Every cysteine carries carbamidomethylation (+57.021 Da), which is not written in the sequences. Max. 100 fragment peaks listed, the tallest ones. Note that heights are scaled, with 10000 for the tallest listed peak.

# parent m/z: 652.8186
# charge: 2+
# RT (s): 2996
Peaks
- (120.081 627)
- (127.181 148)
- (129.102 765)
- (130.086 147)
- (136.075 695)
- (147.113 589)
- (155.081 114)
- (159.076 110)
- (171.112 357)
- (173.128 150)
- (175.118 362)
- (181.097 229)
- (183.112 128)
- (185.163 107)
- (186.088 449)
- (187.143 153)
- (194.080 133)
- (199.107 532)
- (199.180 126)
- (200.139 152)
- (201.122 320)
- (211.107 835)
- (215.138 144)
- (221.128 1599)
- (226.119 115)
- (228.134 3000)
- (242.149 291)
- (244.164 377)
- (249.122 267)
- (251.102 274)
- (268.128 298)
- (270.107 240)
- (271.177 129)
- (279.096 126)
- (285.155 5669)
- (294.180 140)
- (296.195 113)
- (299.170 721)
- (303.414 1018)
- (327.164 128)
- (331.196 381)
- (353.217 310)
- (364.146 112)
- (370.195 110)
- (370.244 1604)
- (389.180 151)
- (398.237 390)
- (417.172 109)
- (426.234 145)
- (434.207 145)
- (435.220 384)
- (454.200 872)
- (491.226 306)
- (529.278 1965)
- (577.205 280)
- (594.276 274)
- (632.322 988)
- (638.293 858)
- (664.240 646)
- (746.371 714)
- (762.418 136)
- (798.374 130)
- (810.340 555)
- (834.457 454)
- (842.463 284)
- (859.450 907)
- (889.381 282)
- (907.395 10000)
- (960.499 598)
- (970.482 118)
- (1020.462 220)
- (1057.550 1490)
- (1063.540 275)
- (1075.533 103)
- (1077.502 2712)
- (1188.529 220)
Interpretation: VQGLPGDFCSPK
P(correct): 99%
Formula: C57H89N15O18S
Theoretical neutral mass: 1303.6231 Da
Precursor mass error: -0.3 ppm
Matched intensity: 66%
Cleavages seen: 9 of 11
Residues whose order the peaks leave open: V1-Q2, G6-D7
Matched peaks: {"147.11": "y1", "244.16": "y2", "331.20": "y3", "491.23": "y4", "638.29": "y5", "810.34": "y7", "907.40": "y8", "454.20": "y8 2+", "1077.50": "y10", "228.13": "b2", "285.16": "b3", "398.24": "b4", "129.10": "y1-H2O", "130.09": "y1-NH3", "889.38": "y8-H2O", "1188.53": "y11-NH3", "594.28": "y11-H2O 2+", "211.11": "b2-NH3", "268.13": "b3-NH3", "200.14": "a2", "370.24": "a4", "155.08": "PG internal", "171.11": "GL internal", "186.09": "QG internal", "270.11": "PGD internal", "299.17": "QGL internal", "417.17": "PGDF internal", "577.21": "PGDFC internal", "664.24": "PGDFCS internal", "120.08": "Imm-F"}
Probable second peptide in the scan: TFPTINPTTGEK (2+), giving b2 249.12, y6 632.32, y8 859.45, y9 960.50, y10 1057.55

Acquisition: The protein sample was treated with trypsin for digestion. Precursor fragmentation: HCD.